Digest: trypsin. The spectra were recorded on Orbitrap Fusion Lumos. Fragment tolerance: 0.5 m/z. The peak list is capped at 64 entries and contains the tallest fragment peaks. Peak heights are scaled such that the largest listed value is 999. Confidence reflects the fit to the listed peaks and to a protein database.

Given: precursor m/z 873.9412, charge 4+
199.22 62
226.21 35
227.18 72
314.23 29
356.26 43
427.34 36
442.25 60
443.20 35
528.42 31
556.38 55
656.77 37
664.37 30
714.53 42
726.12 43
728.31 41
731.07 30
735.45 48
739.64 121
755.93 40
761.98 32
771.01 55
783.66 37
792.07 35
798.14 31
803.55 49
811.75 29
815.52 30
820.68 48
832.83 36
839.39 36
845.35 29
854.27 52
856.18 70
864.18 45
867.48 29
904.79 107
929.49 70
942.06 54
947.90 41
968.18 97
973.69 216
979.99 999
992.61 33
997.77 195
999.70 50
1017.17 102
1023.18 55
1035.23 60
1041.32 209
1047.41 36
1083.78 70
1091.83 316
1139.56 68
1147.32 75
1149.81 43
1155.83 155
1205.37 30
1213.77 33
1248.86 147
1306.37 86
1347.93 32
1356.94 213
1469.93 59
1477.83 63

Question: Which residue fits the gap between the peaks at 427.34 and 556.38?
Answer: The residue matching the gap of 129.04 is glutamate (E), residue mass 129.04.

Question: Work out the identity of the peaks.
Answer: 664.37 [y5], 992.61 [y8], 1139.56 [y9], 1477.83 [y12], 739.64 [y12^2], 803.55 [y13^2], 904.79 [y15^2], 997.77 [y17^2], 1041.32 [y18^2], 1091.83 [y19^2], 1155.83 [y20^2], 1248.86 [y21^2], 1306.37 [y22^2], 1356.94 [y23^2], 979.99 [y25^3], 227.18 [b2], 356.26 [b3], 427.34 [b4], 556.38 [b5], 199.22 [a2], 1017.17 [y26-H2O^3 or y26-NH3^3]

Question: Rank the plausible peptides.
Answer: LLEAEPQTDWQTSGETTQPLKFSIKETVC[+57.0215]R, probability 99%